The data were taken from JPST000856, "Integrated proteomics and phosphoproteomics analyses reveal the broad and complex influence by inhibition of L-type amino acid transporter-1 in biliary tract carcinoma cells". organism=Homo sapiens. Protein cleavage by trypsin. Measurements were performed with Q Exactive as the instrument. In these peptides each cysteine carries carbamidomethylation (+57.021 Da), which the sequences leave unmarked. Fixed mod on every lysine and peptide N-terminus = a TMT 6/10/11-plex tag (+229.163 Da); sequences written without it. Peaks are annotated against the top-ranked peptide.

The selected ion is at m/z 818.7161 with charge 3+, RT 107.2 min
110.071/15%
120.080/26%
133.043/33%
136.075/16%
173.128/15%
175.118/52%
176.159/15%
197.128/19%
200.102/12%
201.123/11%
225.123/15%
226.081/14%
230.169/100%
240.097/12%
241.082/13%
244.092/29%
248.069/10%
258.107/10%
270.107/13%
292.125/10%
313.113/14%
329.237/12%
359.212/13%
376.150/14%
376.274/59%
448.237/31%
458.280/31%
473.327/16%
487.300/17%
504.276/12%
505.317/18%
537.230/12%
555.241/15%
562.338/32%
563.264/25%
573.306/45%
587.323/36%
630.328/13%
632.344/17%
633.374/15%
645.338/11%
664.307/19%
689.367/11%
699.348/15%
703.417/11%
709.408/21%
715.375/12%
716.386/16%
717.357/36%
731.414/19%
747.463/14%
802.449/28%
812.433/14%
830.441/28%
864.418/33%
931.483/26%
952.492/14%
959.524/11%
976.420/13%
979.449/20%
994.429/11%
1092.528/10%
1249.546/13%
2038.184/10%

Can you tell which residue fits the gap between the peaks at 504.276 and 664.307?
Between the peaks lies a gap of 160.031, matching cysteine (C) with carbamidomethylation, for which the residue mass is 160.031.

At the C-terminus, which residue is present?
That is arginine (R).

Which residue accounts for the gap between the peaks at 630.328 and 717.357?
gap=87.029; residue=serine (S); residue mass=87.032

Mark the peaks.
175.118 (y1+ +R) | 504.276 (y4+ +SIE) | 664.307 (y5+ +C) | 864.418 (y7+ +SI) | 979.449 (y8+ +D) | 1092.528 (y9+ +I) | 329.237 (b1+ +V) | 458.280 (b2+ +E) | 573.306 (b3+ +N(+0.98)) | 630.328 (b4+ +G) | 717.357 (b5+ +S) | 830.441 (b6+ +L) | 699.348 (b5-H2O+) | 812.433 (b6-H2O+) | 689.367 (a5+) | 802.449 (a6+) | 133.043 (Imm-C(cam)) | 230.169 (intact tag)

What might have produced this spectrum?
1) VEN(+0.98)GSLCDQEIDSICSIER (prob. 99%)

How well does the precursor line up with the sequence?
That is an error of +0.5 ppm, since the calculated m/z is 818.7157.

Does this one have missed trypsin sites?
It has none.

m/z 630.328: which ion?
The signal at m/z 630.328 is annotated b4+: the first 4 residues (VENG), charge 1+.